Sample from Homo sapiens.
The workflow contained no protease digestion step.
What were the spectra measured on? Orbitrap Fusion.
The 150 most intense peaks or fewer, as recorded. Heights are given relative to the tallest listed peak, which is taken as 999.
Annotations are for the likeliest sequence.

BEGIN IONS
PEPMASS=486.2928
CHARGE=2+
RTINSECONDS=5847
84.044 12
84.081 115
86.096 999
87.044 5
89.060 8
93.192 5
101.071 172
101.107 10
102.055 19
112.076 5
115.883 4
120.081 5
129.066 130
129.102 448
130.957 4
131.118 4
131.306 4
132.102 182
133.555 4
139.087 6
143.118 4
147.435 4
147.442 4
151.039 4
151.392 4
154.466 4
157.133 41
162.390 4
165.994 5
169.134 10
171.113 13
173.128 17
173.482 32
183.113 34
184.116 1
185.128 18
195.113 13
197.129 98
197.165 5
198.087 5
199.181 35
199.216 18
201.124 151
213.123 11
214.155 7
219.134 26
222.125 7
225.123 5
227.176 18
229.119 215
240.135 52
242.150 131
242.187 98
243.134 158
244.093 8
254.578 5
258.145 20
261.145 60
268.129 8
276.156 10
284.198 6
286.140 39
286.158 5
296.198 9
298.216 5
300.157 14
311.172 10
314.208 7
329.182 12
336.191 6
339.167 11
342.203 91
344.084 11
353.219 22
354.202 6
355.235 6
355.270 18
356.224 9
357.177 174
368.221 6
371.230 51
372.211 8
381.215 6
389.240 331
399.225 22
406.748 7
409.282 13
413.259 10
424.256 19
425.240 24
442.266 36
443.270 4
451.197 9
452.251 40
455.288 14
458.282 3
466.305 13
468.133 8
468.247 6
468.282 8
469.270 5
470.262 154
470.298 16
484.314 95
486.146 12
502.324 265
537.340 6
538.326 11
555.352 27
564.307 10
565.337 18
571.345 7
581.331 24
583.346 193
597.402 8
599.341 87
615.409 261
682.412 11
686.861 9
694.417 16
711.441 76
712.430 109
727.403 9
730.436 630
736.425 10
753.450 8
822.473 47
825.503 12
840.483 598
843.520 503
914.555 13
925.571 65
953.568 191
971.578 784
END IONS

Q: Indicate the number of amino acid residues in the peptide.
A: The peptide is 9 residues long.

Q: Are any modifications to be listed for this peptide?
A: No modification to report.

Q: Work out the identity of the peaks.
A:
| m/z | ion |
|---|---|
| 84.044 | imm(E-H2O) |
| 84.081 | imm(K-NH3) |
| 86.096 | imm(L/I) |
| 101.071 | a2 |
| 101.107 | imm(K) |
| 102.055 | imm(E) |
| 129.066 | b2 |
| 132.102 | y1 |
| 157.133 | int AL-CO |
| 185.128 | int AL |
| 199.181 | int LL-CO |
| 201.124 | int LD-CO |
| 214.155 | a3 |
| 227.176 | int LL |
| 229.119 | int LD |
| 240.135 | int KE-H2O |
| 242.150 | b3 |
| 242.187 | int LK |
| 243.134 | y2-H2O |
| 258.145 | int KE |
| 261.145 | y2 |
| 300.157 | int ALD |
| 329.182 | a4 |
| 339.167 | b4-H2O |
| 342.203 | int LDL |
| 355.270 | int LLK |
| 356.224 | b7²⁺ |
| 357.177 | b4 |
| 371.230 | y3-H2O |
| 372.211 | y3-NH3 |
| 389.240 | y3 |
| 413.259 | y7-H2O²⁺ |
| 442.266 | a5 |
| 443.270 | a5 13C |
| 452.251 | b5-H2O |
| 455.288 | int LDLL |
| 470.262 | b5 |
| 470.298 | int DLLK |
| 484.314 | y4-H2O |
| 502.324 | y4 |
| 555.352 | a6 |
| 565.337 | b6-H2O |
| 583.346 | b6 |
| 597.402 | y5-H2O |
| 615.409 | y5 |
| 694.417 | b7-NH3 |
| 711.441 | b7 |
| 712.430 | y6-H2O |
| 730.436 | y6 |
| 822.473 | b8-H2O |
| 825.503 | y7-H2O |
| 840.483 | b8 |
| 843.520 | y7 |
| 914.555 | y8 |
| 971.578 | precursor |

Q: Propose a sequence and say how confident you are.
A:
- GALDLLKEL (0.99)

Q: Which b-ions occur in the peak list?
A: b2, b3, b4, b5, b6, b7 and b8.

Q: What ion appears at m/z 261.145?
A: m/z 261.145 corresponds to y2, i.e. the last 2 residues (EL), charge 1+.

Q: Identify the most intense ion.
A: The signal at m/z 86.096 is annotated imm(L/I): the immonium ion of leucine or isoleucine.

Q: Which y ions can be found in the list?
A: y1, y2, y3, y4, y5, y6, y7 and y8.